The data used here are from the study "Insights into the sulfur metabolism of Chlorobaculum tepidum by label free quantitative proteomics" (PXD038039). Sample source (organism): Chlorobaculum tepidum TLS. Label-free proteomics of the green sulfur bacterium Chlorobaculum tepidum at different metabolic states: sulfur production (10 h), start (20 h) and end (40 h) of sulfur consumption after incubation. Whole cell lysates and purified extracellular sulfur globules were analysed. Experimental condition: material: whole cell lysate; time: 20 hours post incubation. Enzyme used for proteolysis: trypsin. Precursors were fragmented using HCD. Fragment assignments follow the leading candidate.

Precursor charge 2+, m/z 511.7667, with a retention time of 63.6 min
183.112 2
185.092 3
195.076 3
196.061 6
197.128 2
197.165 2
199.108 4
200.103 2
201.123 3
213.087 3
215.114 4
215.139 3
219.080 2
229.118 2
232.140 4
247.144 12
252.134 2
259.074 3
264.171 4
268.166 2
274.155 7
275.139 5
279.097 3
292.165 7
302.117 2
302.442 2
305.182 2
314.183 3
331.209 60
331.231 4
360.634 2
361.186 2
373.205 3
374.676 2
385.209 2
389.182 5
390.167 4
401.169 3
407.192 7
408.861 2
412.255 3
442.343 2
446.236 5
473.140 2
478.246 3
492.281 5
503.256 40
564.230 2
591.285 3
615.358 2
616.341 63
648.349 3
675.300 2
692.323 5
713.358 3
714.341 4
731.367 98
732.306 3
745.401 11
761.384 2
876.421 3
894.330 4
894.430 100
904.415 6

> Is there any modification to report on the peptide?
No, nothing to report.

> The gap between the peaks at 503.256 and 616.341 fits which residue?
Taking the difference yields 113.085, in agreement with leucine or isoleucine (L/I), residue mass 113.084.

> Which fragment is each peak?
232.14 = y2 | 331.21 = y3 | 446.24 = y4 | 503.26 = y5 | 252.13 = y5^2+ | 616.34 = y6 | 731.37 = y7 | 894.43 = y8 | 292.17 = b2 | 407.19 = b3 | 692.32 = b6 | 215.11 = y2-NH3 | 314.18 = y3-NH3 | 713.36 = y7-H2O | 714.34 = y7-NH3 | 876.42 = y8-H2O | 274.16 = b2-H2O | 275.14 = b2-NH3 | 389.18 = b3-H2O | 390.17 = b3-NH3 | 675.30 = b6-NH3 | 264.17 = a2 | 201.12 = internal DL-CO | 229.12 = internal DL | 279.10 = internal YD | 385.21 = internal LGDV | 401.17 = internal DLGD

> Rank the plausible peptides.
1. KYDLGDVGR (secure, 99%)

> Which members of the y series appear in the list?
y2, y3, y4, y5, y6, y7 and y8.

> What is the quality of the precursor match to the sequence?
m/z calculated: 511.7669. Resulting error: -0.4 ppm.

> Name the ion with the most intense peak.
At m/z 894.430: y8, corresponding to the last 8 residues (YDLGDVGR), charge 1+.